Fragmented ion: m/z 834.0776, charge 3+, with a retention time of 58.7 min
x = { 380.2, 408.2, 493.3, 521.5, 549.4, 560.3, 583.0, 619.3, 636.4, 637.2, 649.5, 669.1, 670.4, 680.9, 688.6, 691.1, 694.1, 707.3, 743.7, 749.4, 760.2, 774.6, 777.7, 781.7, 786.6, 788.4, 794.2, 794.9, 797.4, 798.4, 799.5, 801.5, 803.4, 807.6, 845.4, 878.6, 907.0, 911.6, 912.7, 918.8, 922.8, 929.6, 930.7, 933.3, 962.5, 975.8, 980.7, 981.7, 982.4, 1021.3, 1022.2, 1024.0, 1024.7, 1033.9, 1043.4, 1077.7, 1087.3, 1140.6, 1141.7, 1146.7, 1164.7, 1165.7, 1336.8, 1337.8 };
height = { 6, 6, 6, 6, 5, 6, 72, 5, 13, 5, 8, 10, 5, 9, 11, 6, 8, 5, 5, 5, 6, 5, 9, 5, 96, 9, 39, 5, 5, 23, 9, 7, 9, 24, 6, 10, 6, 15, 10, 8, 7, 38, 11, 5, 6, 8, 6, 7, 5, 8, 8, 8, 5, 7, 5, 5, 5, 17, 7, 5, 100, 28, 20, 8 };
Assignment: DIVMTQGALPNPVPSGESASITC[Carbamidomethyl]R (0.99)
Elemental formula: C104H174N30O37S2; Monoisotopic mass: 2499.2098 Da; Precursor mass error: +0.5 ppm; Intensity explained: 65%; Backbone bonds with an ion: 10 of 23; From protein: Ig-like domain-containing protein (Igkv2-112l1, A0A0G2K066); Protein positions: 1-24; Organism: Rattus norvegicus; Neutral mass: 2499.211 Da
What each peak is: 549.4 = y4+, 560.3 = b5+, 583.0 = y11++, 636.4 = y5+, 637.2 = y5+ isotope, 669.1 = b13++, 670.4 = b6-H2O+, 680.9 = y13++, 777.7 = y15-H2O++, 786.6 = y15++, 788.4 = a8+, 798.4 = b8-H2O+, 878.6 = y17++, 907.0 = y18++, 911.6 = b9-H2O+, 912.7 = b9-H2O+ isotope, 929.6 = b9+, 930.7 = b9+ isotope, 980.7 = y9+, 1087.3 = y21++, 1140.6 = b11+, 1141.7 = b11+ isotope, 1146.7 = y11-H2O+, 1164.7 = y11+, 1165.7 = y11+ isotope, 1336.8 = b13+, 1337.8 = b13+ isotope

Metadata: The digestion used trypsin. MS2 resolution: low (0.5 m/z tolerance).